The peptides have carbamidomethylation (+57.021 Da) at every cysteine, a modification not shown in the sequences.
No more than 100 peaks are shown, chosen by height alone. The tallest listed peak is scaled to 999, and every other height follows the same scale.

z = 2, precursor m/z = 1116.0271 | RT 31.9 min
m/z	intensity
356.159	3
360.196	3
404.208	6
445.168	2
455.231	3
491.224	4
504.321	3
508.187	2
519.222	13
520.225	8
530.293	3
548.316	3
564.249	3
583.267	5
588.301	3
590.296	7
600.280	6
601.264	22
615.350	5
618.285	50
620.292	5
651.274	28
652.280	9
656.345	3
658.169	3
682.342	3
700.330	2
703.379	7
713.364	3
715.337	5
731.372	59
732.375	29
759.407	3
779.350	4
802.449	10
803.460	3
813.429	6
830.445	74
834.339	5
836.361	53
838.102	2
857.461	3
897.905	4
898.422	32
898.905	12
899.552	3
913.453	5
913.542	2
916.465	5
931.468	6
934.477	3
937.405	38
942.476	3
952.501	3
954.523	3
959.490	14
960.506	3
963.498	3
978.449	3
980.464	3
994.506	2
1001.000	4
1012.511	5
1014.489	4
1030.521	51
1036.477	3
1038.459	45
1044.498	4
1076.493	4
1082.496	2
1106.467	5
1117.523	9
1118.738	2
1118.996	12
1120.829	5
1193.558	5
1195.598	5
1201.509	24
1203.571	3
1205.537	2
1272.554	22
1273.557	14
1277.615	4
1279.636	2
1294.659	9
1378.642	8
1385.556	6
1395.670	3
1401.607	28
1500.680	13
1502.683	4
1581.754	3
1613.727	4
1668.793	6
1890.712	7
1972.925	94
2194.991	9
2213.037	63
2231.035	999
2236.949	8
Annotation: 356.159 (b4); 404.208 (y4); 491.224 (a5); 519.222 (b5); 520.225 (b5 iso1); 564.249 (y5); 590.296 (a6); 600.280 (b6-H2O); 601.264 (y11 2+); 618.285 (b6); 651.274 (y6); 652.280 (y6 iso1); 703.379 (a7); 713.364 (b7-H2O); 731.372 (b7); 732.375 (b7 iso1); 779.350 (y7); 802.449 (a8); 813.429 (b8-NH3); 830.445 (b8); 836.361 (y8); 937.405 (y9); 942.476 (b9-NH3); 959.490 (b9); 978.449 (y18-NH3 2+); 1012.511 (b10-H2O); 1030.521 (b10); 1038.459 (y10); 1201.509 (y11); 1272.554 (y12); 1273.557 (y12 iso1); 1277.615 (b12-NH3); 1294.659 (b12); 1378.642 (b13-NH3); 1395.670 (b13); 1401.607 (y13); 1500.680 (y14); 1613.727 (y15); 1972.925 (y18); 2231.035 (precursor)
Likeliest peptide: GSNPYVIVEAYTTGQSCAADK
How sure: 0.99
Mods: only the fixed ones
Chemical formula: C95H147N25O35S
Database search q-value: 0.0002
Observed mass: 2230.040 Da
Stretches of unproven order: G1-N3, A18-K21

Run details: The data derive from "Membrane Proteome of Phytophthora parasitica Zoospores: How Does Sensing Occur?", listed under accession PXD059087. Taxon: Phytophthora nicotianae. The sample: material: zoospore cell body membrane fraction; time: zoospore stage; medium: V8 liquid medium, then 2% water agar for 7 days, zoospores released in water; extract: membrane-enriched (Mem-PER), SDS-PAGE gel band in-gel tryptic digest. The proteins underwent trypsin digestion. Analysis was carried out on timsTOF Pro.